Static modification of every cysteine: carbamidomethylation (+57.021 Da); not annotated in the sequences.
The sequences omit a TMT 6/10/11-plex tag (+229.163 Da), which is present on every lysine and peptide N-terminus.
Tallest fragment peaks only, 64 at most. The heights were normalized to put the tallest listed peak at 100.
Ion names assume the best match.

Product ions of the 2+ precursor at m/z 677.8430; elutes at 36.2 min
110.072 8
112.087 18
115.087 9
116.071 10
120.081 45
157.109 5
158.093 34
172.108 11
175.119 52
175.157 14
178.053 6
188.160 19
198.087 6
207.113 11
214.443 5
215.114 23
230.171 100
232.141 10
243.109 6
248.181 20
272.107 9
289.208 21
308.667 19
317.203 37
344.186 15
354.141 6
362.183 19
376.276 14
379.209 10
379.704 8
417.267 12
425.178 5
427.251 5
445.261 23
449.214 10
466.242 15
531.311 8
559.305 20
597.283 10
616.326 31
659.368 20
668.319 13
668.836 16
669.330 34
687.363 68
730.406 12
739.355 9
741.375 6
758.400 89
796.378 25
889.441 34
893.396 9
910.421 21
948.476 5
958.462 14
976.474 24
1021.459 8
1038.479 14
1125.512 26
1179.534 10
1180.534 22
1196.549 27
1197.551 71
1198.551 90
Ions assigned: 230.171 cleaved tag, 758.400 b6, 687.363 b5, 175.119 y1, 120.081 F immonium, 317.203 b1, 669.330 prec-NH3++, 158.093 y1-NH3, 889.441 b7, 616.326 b4, 796.378 y8, 976.474 b8, 215.114 y2-NH3, 445.261 b2, 910.421 y9, 289.208 a1, 659.368 a5, 559.305 b3, 362.183 y3-NH3, 112.087 R-NH3 immonium, 668.836 prec-H2O++, 466.242 y4, 1038.479 y10, 958.462 b8-H2O, 668.319 y6, 730.406 a6, 417.267 a2, 379.209 y3, 232.141 y2, 449.214 y4-NH3, 597.283 y5, 893.396 y9-NH3, 739.355 y7, 531.311 a3, 1021.459 y10-NH3, 741.375 b6-NH3, 243.109 int QN, 948.476 a8, 157.109 y1-H2O, 427.251 b2-H2O
Putative peptide: SQNGAAMSFGR
Reliability: 99%
Competing matches: nothing close
PTMs: only the fixed ones; Chemical formula: C53[13C]4H92N17[15N]O18S; Theoretical neutral mass: 1353.6662 Da; Error: +3.9 ppm; Backbone bonds with an ion: 10 of 10; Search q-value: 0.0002; Measured neutral mass: 1353.671 Da

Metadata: For digestion, trypsin was used.